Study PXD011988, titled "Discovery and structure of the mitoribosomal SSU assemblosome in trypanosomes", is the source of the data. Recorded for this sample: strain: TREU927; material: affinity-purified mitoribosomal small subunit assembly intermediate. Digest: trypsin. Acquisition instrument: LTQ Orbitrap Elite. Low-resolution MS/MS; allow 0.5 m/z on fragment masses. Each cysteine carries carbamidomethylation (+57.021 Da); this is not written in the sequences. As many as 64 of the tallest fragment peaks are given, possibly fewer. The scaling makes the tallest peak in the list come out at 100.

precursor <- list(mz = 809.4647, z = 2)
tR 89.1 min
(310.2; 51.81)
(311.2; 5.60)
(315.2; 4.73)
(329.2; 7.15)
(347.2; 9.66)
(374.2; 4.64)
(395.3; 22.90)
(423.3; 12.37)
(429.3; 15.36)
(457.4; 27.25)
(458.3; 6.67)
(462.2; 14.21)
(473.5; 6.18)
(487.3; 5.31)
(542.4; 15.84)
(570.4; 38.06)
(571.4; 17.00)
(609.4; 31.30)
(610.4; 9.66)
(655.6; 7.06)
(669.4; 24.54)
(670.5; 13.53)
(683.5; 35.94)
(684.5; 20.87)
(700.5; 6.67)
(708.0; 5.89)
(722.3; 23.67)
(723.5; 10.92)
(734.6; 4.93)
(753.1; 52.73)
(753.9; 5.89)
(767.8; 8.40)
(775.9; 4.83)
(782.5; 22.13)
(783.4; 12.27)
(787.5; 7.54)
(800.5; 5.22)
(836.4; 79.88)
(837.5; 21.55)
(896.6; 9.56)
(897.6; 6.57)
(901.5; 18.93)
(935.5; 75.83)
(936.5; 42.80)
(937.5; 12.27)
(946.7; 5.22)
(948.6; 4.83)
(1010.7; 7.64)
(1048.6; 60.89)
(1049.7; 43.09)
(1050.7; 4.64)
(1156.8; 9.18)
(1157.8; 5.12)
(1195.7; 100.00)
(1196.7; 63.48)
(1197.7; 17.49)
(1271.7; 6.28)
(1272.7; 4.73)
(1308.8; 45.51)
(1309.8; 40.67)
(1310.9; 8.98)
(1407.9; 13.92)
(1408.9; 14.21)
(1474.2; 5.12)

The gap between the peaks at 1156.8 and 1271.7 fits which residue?
For a gap of 114.9, the match is aspartate (D), with residue mass 115.0.

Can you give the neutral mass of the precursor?
1616.915 Da; that is (m/z − 1.00728) times 2.

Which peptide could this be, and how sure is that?
IPVIFLVNLFDEAK
Posterior probability: 0.99
Could also be: nothing close

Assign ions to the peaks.
m/z 310.2: b3
m/z 329.2: y3-18
m/z 347.2: y3
m/z 395.3: a4
m/z 423.3: b4
m/z 462.2: y4
m/z 542.4: a5
m/z 570.4: b5
m/z 571.4: b5 M+1
m/z 609.4: y5
m/z 610.4: y5 M+1
m/z 655.6: a6
m/z 683.5: b6
m/z 684.5: b6 M+1
m/z 722.3: y6
m/z 723.5: y6 M+1
m/z 753.1: y13(2+)
m/z 782.5: b7
m/z 783.4: b7 M+1
m/z 800.5: precursor-18(2+)
m/z 836.4: y7
m/z 837.5: y7 M+1
m/z 896.6: b8
m/z 897.6: b8 M+1
m/z 935.5: y8
m/z 936.5: y8 M+1
m/z 1048.6: y9
m/z 1049.7: y9 M+1
m/z 1156.8: b10
m/z 1157.8: b10 M+1
m/z 1195.7: y10
m/z 1196.7: y10 M+1
m/z 1271.7: b11
m/z 1272.7: b11 M+1
m/z 1308.8: y11
m/z 1309.8: y11 M+1
m/z 1407.9: y12
m/z 1408.9: y12 M+1

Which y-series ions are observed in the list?
y3, y4, y5, y6, y7, y8, y9, y10, y11, y12 and y13.

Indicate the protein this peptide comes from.
Ribosomal protein L9 domain-containing protein (Tb05.6E7.50, Q57UC5), residues 113 to 126.